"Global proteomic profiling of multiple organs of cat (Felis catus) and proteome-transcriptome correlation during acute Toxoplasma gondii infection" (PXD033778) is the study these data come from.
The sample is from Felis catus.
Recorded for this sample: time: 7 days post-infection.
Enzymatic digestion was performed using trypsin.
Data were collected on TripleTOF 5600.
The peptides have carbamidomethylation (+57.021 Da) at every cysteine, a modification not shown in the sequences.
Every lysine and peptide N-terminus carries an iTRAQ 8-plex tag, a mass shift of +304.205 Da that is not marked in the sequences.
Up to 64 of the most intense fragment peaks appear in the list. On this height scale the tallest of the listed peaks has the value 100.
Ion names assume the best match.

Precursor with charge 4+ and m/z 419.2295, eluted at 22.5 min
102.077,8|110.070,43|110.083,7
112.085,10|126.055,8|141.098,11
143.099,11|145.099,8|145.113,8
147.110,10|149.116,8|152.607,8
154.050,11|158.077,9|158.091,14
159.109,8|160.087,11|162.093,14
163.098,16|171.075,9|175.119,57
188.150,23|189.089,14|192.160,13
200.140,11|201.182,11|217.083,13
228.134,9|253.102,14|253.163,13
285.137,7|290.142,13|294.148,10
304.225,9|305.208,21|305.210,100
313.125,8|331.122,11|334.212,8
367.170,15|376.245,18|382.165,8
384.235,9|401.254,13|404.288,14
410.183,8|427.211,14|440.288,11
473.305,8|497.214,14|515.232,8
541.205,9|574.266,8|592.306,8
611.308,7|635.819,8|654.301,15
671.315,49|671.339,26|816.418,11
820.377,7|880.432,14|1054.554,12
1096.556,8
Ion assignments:
- 175.119: y1
- 671.315: y5
- 110.070: Imm-H
- 654.301: y5-NH3
- 158.091: y1-NH3
- 404.288: b1
- 427.211: y3
- 497.214: int(PFHD)
- 290.142: y2
- 1054.554: y8
- 384.235: int(NLR)
- 410.183: y3-NH3
- 635.819: y10²⁺
- 592.306: y9²⁺
- 473.305: b2-H2O
- 574.266: y4
Peptide call: VSENLRPFHDR - 0.99
Mods: only the fixed ones; Monoisotopic mass: 1672.8952 Da; Precursor error: -3.8 ppm; Backbone bonds with an ion: 8 of 10; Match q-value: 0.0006; Protein: Dedicator of cytokinesis 2 (DOCK2, A0ABI7Z8K3); Residues: 1591-1601; Observed mass: 1672.889 Da; Residues whose order the peaks leave open: N4-R6